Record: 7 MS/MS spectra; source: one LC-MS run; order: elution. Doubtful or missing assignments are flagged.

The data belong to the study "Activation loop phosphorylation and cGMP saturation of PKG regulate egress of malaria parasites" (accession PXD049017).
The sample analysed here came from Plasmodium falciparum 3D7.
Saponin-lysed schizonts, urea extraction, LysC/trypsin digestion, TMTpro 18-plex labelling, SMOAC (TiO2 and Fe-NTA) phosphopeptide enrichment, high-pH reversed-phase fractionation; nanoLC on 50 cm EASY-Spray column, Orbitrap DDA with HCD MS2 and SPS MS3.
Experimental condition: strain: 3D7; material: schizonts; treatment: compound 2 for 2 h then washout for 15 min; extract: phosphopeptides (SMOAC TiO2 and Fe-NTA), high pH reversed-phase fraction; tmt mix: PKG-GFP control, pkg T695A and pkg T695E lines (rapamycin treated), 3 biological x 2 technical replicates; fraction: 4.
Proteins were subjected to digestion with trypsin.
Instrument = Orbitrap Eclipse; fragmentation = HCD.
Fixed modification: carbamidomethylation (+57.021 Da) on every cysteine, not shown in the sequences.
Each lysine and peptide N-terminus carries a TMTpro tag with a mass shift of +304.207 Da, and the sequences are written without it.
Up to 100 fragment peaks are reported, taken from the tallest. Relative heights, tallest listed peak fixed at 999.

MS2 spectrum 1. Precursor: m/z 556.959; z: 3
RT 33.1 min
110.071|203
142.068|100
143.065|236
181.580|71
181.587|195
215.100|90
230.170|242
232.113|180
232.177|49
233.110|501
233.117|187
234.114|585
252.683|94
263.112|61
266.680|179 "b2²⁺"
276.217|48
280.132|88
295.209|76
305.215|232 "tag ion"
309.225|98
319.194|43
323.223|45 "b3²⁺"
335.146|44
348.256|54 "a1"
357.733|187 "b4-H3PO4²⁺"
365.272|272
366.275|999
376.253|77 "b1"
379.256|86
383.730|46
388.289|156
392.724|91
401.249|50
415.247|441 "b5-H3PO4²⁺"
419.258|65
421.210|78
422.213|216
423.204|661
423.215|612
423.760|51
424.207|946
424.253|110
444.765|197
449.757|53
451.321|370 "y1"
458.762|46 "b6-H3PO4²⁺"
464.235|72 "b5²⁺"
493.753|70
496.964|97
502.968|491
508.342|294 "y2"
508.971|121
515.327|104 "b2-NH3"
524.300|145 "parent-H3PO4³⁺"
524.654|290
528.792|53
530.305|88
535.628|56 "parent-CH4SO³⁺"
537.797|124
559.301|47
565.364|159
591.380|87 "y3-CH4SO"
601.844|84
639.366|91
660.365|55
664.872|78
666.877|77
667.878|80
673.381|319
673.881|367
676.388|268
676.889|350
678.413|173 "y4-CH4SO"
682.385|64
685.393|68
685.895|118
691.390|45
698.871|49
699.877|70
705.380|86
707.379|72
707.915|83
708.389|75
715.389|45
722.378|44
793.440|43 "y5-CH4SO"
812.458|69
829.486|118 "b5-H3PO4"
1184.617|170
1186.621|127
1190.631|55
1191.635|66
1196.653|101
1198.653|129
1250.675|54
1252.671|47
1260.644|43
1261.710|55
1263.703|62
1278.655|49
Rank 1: ARIS[+79.9663]DSM[+15.9949]GK
P(correct): 0.90

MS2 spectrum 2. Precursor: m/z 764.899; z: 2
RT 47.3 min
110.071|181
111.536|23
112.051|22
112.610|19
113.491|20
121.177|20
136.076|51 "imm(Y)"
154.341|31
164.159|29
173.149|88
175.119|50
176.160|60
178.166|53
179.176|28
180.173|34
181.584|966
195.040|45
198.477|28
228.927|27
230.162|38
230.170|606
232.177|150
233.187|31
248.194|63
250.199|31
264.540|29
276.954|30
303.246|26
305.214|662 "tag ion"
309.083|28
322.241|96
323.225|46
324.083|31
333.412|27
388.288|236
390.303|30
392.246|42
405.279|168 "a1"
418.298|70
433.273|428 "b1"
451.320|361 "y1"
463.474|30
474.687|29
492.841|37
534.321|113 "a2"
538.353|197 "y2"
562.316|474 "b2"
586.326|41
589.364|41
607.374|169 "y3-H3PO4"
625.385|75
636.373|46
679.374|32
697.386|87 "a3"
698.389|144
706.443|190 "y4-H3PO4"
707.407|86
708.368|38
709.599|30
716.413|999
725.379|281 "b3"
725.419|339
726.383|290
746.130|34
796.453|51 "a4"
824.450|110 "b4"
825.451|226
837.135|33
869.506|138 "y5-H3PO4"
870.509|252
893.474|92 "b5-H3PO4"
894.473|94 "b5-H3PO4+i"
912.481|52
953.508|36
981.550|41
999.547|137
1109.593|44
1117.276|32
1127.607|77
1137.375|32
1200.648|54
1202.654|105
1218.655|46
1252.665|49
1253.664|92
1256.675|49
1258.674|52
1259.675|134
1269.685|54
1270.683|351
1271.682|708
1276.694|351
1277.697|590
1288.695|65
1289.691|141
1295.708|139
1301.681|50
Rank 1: QEYVS[+79.9663]SK
P(correct): 0.99

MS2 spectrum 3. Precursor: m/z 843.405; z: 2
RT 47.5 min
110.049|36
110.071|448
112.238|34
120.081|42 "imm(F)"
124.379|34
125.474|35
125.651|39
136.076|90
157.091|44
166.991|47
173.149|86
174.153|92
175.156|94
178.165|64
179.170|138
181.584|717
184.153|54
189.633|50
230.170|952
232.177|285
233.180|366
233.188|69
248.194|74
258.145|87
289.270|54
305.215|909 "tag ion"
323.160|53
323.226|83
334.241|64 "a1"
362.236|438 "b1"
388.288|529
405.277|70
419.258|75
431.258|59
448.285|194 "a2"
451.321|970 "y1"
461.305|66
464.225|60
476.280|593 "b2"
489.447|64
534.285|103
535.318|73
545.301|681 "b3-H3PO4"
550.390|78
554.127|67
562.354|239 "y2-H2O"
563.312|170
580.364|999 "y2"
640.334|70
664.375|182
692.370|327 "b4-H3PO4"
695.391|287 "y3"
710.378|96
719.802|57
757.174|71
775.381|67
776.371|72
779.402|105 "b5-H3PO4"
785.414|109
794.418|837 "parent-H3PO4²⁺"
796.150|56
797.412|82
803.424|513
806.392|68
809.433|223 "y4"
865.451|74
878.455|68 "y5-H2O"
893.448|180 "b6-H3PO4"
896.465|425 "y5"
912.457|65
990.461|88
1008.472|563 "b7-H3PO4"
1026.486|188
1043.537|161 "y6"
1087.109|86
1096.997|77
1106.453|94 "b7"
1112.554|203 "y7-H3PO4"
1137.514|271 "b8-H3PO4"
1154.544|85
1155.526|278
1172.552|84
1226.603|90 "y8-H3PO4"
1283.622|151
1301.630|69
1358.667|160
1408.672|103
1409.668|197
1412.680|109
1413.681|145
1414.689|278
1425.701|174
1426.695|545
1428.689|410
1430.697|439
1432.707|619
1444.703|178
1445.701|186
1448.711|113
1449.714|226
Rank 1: GNS[+79.9663]FSNDEK
P(correct): 0.55
Could also be: GNSFS[+79.9663]NDEK - 0.45
The fragments leave the site open.

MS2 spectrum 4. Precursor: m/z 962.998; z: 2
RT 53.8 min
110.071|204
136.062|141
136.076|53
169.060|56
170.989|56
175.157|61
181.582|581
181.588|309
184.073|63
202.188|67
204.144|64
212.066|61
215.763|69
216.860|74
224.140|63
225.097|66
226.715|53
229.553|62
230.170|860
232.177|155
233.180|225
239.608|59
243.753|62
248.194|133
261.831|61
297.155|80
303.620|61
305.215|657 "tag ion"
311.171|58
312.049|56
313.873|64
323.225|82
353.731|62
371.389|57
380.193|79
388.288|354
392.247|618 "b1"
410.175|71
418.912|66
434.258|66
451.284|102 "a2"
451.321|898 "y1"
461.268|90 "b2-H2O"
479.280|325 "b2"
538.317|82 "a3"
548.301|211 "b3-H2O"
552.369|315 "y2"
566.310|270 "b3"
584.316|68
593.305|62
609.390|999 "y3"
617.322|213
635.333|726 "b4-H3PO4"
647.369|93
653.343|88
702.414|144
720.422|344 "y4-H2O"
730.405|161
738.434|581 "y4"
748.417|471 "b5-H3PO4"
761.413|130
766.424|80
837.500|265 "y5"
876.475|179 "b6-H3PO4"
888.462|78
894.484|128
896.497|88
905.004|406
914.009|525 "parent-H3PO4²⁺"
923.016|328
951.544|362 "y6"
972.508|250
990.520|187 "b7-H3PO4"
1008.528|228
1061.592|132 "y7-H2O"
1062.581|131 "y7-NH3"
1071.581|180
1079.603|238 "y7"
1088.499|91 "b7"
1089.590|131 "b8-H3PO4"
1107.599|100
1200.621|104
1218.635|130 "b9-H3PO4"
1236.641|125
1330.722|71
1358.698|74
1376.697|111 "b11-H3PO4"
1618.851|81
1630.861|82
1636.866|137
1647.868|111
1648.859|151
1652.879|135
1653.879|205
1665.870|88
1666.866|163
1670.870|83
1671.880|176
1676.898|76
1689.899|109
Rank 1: SSSS[+79.9663]IQNVEGTK
P(correct): 0.95

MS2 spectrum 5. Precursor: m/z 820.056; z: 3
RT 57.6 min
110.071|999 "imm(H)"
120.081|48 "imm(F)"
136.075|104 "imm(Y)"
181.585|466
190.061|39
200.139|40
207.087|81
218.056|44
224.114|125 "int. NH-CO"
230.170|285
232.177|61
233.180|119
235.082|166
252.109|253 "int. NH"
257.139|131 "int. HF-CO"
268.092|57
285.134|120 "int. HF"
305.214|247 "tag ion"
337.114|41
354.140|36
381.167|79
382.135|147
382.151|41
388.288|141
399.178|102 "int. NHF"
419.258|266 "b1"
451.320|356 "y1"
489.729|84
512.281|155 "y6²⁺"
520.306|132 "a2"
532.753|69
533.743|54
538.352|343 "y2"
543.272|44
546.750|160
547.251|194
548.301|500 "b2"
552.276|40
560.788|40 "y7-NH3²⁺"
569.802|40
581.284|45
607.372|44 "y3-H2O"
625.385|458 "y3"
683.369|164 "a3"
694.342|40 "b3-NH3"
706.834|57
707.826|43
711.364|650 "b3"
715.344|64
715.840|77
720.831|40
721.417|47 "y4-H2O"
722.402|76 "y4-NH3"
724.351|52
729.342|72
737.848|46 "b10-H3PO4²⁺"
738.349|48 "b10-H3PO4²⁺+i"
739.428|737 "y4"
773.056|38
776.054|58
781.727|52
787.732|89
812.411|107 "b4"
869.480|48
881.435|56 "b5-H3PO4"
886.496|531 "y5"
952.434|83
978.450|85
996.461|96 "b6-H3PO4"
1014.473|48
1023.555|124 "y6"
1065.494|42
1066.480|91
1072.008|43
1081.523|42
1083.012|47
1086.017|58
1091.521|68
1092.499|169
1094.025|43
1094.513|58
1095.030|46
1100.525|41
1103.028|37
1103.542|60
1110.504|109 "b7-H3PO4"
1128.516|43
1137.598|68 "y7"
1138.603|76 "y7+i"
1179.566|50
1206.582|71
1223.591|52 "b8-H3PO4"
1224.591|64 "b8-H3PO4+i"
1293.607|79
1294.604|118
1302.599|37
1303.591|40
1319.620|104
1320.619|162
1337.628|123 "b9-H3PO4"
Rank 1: NEYTS[+79.9663]DNINHFNSSK
P(correct): 0.98

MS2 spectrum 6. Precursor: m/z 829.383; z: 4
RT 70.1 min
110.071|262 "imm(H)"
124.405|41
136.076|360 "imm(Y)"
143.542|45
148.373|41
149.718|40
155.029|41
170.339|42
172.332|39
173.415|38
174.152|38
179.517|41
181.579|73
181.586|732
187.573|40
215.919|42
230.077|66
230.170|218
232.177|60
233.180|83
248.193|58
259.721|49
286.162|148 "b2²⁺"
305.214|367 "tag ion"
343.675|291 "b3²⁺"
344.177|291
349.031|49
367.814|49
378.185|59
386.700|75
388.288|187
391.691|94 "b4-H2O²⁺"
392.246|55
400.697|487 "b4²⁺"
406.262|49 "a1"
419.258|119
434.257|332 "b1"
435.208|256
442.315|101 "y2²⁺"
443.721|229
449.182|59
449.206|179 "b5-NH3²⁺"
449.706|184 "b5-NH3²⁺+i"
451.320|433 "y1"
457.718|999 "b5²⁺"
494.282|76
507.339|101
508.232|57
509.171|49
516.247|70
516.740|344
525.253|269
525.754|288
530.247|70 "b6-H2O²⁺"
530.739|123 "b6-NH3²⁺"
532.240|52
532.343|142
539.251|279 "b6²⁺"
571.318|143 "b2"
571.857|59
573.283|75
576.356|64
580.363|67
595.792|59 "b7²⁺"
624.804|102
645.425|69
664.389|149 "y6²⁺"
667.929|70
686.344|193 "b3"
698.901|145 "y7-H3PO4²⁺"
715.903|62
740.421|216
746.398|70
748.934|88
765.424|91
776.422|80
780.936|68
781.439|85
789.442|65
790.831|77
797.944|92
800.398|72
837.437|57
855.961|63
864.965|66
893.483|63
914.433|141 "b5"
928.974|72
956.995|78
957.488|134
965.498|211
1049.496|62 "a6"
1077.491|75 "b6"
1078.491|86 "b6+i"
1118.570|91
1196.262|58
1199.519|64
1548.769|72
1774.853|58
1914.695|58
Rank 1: EHDNNYLGYDNT[+79.9663]S[+79.9663]GEEEKK
P(correct): 0.60
Could also be: EHDNNYLGY[+79.9663]DNTS[+79.9663]GEEEKK - 0.35
The fragments leave the site open.

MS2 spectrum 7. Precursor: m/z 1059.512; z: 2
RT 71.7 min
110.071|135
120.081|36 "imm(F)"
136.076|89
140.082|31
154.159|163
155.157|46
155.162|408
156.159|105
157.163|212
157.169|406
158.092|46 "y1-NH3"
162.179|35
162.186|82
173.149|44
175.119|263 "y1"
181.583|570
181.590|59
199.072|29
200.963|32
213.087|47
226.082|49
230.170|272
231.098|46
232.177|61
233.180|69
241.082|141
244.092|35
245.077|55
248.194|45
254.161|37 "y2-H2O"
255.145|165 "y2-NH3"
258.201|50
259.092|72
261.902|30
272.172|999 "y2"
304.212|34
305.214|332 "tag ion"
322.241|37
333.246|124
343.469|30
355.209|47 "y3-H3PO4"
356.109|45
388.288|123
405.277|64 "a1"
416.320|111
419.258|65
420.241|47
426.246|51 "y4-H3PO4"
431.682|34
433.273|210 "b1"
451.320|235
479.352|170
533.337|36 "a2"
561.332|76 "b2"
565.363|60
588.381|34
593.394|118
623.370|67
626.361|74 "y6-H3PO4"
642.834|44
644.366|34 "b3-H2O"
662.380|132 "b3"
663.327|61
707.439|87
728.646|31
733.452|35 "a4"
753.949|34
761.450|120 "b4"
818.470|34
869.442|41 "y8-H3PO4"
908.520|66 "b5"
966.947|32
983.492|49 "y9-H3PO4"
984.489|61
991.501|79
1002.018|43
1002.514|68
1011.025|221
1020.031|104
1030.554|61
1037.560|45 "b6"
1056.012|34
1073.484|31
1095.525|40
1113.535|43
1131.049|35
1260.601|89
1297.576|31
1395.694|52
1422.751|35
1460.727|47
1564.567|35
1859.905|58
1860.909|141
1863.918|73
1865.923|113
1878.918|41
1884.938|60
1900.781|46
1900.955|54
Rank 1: QQTVFENNEISAT[+79.9663]PR
P(correct): 0.99